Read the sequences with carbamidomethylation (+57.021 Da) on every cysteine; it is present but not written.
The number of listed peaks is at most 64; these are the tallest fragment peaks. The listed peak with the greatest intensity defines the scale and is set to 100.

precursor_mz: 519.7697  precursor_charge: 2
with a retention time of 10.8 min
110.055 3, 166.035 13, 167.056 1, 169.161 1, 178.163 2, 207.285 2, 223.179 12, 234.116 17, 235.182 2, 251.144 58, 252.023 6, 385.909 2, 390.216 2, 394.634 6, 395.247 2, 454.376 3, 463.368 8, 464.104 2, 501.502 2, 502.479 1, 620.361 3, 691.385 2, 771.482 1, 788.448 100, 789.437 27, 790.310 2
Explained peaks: y4 at 390.216
Shortlist: {"LHPATETGGR": "60%", "another sequence or form": "40%"}

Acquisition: Fragmentation by HCD. Sample: chemically synthesised peptides.